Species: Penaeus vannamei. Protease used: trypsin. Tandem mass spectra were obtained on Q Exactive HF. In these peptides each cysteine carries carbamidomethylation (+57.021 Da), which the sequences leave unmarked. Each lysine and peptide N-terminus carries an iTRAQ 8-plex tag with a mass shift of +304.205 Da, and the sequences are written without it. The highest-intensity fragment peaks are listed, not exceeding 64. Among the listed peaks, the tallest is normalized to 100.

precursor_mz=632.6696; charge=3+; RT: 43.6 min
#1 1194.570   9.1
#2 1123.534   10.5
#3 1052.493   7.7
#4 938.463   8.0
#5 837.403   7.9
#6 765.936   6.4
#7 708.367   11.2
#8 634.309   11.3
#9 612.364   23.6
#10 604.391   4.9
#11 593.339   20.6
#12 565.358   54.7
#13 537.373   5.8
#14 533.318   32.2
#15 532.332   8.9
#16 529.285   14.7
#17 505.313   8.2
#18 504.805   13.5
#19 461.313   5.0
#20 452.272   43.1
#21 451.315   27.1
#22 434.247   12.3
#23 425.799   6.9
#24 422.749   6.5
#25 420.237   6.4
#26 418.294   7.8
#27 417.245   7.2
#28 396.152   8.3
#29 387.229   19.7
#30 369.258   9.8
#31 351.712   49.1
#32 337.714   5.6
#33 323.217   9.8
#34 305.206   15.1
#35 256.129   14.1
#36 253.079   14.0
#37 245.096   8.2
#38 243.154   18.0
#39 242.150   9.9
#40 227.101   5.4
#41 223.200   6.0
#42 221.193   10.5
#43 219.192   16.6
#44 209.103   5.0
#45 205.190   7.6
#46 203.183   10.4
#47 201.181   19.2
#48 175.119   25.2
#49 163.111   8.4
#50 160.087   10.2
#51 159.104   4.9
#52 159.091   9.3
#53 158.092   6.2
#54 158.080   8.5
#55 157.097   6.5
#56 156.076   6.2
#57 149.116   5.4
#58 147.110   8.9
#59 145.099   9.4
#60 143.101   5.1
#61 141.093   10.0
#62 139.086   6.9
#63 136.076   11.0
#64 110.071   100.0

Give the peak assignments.
175.119 is y1, 593.339 is y5, 708.367 is y6, 837.403 is y7, 938.463 is y8, 1052.493 is y9, 1123.534 is y10, 1194.570 is y11, 452.272 is b1, 565.358 is b2, 351.712 is b3^2, 387.229 is b4^2, 422.749 is b5^2, 158.092 is y1-17, 537.373 is a2, 110.071 is H immonium

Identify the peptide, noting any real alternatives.
FIHAANTEDFLTGR
Match probability: 0.99
Other possibilities: -

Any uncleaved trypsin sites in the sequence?
There are none.

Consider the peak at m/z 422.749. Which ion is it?
It is b5^2 at m/z 422.749: the first 5 residues (FIHAA), charge 2+.